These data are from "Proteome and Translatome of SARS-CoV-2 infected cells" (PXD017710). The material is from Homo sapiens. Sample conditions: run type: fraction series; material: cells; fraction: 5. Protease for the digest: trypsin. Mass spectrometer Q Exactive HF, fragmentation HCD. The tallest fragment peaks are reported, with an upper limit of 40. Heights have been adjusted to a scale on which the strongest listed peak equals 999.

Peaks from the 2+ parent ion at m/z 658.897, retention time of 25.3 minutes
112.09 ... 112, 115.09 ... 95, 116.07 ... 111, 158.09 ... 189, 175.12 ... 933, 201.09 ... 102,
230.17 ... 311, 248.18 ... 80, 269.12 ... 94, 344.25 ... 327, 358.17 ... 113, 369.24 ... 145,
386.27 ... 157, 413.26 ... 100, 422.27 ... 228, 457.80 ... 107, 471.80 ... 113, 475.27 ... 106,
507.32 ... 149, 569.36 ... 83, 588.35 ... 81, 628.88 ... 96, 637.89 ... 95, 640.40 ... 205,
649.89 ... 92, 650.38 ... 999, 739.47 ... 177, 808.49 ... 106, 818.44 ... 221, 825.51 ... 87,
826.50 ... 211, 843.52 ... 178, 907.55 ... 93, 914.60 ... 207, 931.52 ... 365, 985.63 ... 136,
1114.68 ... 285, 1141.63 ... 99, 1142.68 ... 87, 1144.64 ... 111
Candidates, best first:
* (+229.16)-RISAVSVAER | 0.99
Mods: a TMT 6/10/11-plex tag on the N-terminus; Monoisotopic mass: 1315.7775 Da; Explained intensity: 72%; Bond coverage: 6 of 9; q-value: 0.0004; Protein match: ATP-dependent RNA helicase A (DHX9, Q08211); Protein's organism: Homo sapiens; Neutral mass: 1315.779 Da; Residues whose order the peaks leave open: S3-S6
Interpreted peaks: imm. R-NH3 = 112.09, y1-NH3 = 158.09, y1 = 175.12, int AE = 201.09, cleaved tag = 230.17, y3-NH3 = 358.17, b1 = 386.27, b6-H2O^2 = 413.26, b6^2 = 422.27, b7^2 = 471.80, b8^2 = 507.32, b3-NH3 = 569.36, b4-NH3 = 640.40, prec-H2O^2 = 649.89, prec-NH3^2 = 650.38, b5-NH3 = 739.47, y8 = 818.44, b6-H2O = 825.51, b6-NH3 = 826.50, b6 = 843.52, y9 = 931.52, a9 = 1114.68, b9 = 1142.68